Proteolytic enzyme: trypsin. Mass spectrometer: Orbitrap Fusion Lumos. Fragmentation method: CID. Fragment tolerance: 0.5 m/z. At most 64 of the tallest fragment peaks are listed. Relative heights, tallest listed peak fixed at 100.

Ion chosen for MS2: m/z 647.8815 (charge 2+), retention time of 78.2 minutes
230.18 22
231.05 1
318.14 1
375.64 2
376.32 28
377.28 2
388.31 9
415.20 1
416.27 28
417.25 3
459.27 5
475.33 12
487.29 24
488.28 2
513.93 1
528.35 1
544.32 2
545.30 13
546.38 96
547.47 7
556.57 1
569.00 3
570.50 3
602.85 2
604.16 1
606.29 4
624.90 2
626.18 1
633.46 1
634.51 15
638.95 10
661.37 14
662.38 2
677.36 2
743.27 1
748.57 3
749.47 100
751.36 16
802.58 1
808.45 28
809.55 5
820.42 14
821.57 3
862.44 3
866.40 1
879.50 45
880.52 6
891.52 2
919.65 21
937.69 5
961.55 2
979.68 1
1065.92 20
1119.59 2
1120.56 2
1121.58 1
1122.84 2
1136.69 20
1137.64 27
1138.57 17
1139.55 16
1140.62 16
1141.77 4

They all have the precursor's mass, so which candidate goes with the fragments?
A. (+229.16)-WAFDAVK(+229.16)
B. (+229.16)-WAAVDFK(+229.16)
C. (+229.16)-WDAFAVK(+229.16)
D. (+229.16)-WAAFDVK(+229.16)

The answer is (+229.16)-WAFDAVK(+229.16), option A. Matched ions (b and y): 12 for A, 6 for B, 8 for C and 8 for D.

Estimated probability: 0.99
Ion assignments: y1 +K(+229.16) (376.32) | y2 +V (475.33) | y3 +A (546.38) | y4 +D (661.37) | y5 +F (808.45) | y6 +A (879.50) | b1 +(+229.16)-W (416.27) | b2 +A (487.29) | b3 +F (634.51) | b4 +D (749.47) | b5 +A (820.42) | y6-17 (862.44) | a1 (388.31) | a2 (459.27) | a3 (606.29) | p-18(2+) (638.95) | y1 isotope (377.28) | b1 isotope (417.25) | b2 isotope (488.28) | y3 isotope (547.47) | y4 isotope (662.38) | y5 isotope (809.55) | b5 isotope (821.57) | y6 isotope (880.52)